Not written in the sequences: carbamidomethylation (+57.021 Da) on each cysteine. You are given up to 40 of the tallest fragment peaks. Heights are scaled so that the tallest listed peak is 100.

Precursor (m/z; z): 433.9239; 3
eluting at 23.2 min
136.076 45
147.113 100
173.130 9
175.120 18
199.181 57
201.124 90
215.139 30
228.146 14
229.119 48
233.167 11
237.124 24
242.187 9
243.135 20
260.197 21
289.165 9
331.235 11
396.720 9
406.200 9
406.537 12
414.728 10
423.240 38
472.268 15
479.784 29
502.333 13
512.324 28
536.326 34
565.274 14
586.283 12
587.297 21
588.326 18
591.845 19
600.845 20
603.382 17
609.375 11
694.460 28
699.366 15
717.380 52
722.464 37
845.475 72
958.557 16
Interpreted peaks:
147.113	y1
201.124	a2
845.475	y7
717.380	y6
229.119	b2
423.240	y7(2+)
536.326	y9(2+)
215.139	EL-CO internal
479.784	y8(2+)
260.197	y2
243.135	EL internal
600.845	y10(2+)
591.845	y10-H2O(2+)
958.557	y8
699.366	y6-H2O
331.235	y3
414.728	y7-NH3(2+)
242.187	y2-H2O
Sequences that fit:
  VELIKEEQALK 99%
Chemical formula: C58H102N14O19
Matched intensity: 59%
Neutral mass: 1298.750 Da
Residues whose order the peaks leave open: E6-Q8

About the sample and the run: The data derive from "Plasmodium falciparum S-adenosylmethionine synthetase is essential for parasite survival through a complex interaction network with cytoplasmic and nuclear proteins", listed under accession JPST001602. Sample conditions: organism: Plasmodium falciparum; strain: NF54; extract: streptavidin pull-down of biotinylated proteins; method: nanoLC-MS/MS Orbitrap Exploris 480 DDA positive mode. Enzyme: trypsin. Which fragmentation method? HCD.